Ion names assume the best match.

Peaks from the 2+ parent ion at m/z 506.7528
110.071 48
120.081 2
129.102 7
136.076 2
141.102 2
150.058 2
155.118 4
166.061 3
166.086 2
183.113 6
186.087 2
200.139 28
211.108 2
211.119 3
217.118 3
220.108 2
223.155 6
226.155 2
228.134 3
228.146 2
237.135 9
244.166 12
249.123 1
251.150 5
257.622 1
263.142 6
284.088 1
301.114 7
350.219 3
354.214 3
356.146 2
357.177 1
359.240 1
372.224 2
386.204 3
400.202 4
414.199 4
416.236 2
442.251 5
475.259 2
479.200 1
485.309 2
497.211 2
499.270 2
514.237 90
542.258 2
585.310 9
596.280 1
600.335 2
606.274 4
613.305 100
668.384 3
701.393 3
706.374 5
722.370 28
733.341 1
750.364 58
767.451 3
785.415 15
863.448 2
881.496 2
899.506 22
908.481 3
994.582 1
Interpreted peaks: Imm-H 110.071; y1 150.058; b2-NH3 211.119; HI-CO internal 223.155; b2 228.146; VH internal 237.135; HI internal 251.150; b5(2+) 257.622; y2 263.142; VHI internal 350.219; y3 400.202; b5-NH3 497.211; y4 499.270; b5 514.237; a6 585.310; b6-NH3 596.280; b6 613.305; a7 722.370; b7-NH3 733.341; b7 750.364; b8 863.448
Suggested sequence: ARGNDVHIM 0.99
Elemental formula: C41H69N15O13S
Calculated mass: 1011.4920 Da
Bond coverage: 5 of 8
From protein: Peptidase M16 N-terminal domain-containing protein (ucr-2.3, Q9TZ33)
Location: 244-252
Precursor neutral mass: 1011.491 Da
Termini: one end was not made by the enzyme
Order not shown by the fragments: A1-R2, G3-D5

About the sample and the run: Sampled organism(s): Caenorhabditis elegans. Sample details: strain: syp-4::ha(ie29); gfp::cosa-1(meIs8); genotype: HA-tagged SYP-4, GFP-tagged COSA-1; material: meiotic nuclei from germline; time: young adult (48 hours after L1); medium: peptone-enriched nematode growth medium with E. coli OP50; treatment: bait: anti-HA antibody (SYP-4::HA); extract: anti-HA immunoprecipitation, in-gel digestion. The peptides come from proteins digested with chymotrypsin.